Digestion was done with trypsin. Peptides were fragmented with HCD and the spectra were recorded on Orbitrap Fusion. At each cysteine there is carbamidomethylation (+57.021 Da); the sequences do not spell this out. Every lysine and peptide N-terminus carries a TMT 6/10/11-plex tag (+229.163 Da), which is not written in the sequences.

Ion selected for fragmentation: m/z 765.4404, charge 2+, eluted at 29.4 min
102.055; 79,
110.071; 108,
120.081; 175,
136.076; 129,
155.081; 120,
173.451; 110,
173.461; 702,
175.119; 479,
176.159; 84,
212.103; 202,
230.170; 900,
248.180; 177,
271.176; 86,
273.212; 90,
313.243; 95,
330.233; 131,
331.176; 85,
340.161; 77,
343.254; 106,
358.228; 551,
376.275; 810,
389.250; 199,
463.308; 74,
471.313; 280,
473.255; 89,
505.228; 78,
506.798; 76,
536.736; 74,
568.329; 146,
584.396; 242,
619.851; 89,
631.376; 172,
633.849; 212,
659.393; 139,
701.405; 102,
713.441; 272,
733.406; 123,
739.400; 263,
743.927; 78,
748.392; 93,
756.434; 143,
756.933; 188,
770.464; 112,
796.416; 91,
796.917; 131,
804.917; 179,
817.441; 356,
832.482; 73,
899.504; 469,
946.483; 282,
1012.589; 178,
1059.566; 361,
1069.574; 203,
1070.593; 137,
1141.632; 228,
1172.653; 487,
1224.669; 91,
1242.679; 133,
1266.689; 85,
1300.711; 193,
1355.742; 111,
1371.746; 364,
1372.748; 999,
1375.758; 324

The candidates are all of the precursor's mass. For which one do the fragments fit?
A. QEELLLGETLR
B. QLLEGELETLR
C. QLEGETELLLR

Answer: B
Number of matched b and y ions: 8 for A, 16 for B and 7 for C.

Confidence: firm
Peaks accounted for:
- Imm-E, 102.055
- y1, 175.119
- intact tag, 230.170
- y2-NH3, 271.176
- a1, 330.233
- b1, 358.228
- y3, 389.250
- b2, 471.313
- b3, 584.396
- y5, 631.376
- b4, 713.441
- parent-H2O++, 756.434
- parent-NH3++, 756.933
- b5, 770.464
- y7, 817.441
- b6, 899.504
- y8, 946.483
- b7, 1012.589
- y9, 1059.566
- b8, 1141.632
- y10, 1172.653
- b9-H2O, 1224.669
- b9, 1242.679